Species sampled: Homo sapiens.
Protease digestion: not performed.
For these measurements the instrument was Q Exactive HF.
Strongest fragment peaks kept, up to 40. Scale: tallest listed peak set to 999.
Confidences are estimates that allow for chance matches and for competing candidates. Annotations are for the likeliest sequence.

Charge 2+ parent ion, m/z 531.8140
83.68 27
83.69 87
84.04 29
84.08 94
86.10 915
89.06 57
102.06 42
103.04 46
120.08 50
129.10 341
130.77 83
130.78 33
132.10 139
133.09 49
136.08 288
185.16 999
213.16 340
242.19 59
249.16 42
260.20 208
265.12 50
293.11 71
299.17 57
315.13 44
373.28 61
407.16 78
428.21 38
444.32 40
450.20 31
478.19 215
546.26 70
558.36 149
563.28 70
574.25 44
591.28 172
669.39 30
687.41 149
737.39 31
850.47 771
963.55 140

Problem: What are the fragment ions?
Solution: 84.04 E-H2O immonium | 84.08 K-NH3 immonium | 86.10 L/I immonium | 102.06 E immonium | 132.10 y(1) | 136.08 Y immonium | 185.16 a(2) | 213.16 b(2) | 242.19 y(2)-H2O | 260.20 y(2) | 265.12 int. YE-CO | 293.11 int. YE | 299.17 int. NAL | 315.13 int. ENA | 373.28 y(3) | 407.16 int. YEN | 428.21 int. ENAL | 444.32 y(4) | 478.19 int. YENA | 558.36 y(5) | 669.39 y(6)-H2O | 687.41 y(6) | 850.47 y(7) | 963.55 y(8)

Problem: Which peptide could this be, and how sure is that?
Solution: VLYENALKL - near certain, 99%

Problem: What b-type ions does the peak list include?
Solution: b2.

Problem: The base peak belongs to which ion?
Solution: m/z: 185.16 | Ion: a(2) | Description: the first 2 residues (VL), charge 1+, minus CO

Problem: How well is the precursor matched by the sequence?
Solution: We calculate m/z 531.8133, so the error is +1.3 ppm.

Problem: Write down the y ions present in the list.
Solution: y1, y2, y3, y4, y5, y6, y7 and y8.